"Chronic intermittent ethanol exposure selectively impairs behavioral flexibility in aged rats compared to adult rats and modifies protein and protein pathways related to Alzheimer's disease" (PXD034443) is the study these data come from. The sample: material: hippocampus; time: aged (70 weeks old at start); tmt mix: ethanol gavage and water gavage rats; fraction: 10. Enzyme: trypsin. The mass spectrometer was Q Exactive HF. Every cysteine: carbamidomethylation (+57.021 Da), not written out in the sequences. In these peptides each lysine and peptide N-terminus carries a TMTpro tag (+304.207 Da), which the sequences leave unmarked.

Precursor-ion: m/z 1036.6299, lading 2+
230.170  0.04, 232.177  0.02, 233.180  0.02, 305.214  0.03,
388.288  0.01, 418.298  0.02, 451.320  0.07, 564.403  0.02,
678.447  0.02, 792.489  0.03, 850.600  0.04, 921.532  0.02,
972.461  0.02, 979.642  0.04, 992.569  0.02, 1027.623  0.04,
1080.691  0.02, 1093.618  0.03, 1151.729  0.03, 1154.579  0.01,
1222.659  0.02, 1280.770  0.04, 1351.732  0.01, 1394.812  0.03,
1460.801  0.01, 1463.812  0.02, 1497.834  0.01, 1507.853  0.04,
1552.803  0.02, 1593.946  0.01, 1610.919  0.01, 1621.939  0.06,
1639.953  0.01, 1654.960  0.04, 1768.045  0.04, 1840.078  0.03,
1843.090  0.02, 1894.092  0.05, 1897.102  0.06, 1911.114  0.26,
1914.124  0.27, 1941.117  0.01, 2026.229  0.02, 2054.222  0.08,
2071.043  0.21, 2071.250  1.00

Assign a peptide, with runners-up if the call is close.
LKETAENNLK
P(correct): 0.99
Next best: none in contention

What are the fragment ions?
- 305.214: whole tag
- 418.298: b1
- 451.320: y1
- 564.403: y2
- 678.447: y3
- 792.489: y4
- 850.600: b2
- 921.532: y5
- 979.642: b3
- 992.569: y6
- 1027.623: precursor-H2O^2
- 1080.691: b4
- 1093.618: y7
- 1151.729: b5
- 1222.659: y8
- 1280.770: b6
- 1394.812: b7
- 1593.946: a9
- 1621.939: b9
- 1654.960: y9

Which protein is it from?
Heat shock protein 105 kDa (Hsph1, Q66HA8), residues 125 to 134.

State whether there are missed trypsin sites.
Count: 1. Location: after K2.

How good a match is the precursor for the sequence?
The deviation from the calculated m/z of 1036.6302 is -0.3 ppm.

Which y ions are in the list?
y1, y2, y3, y4, y5, y6, y7, y8 and y9.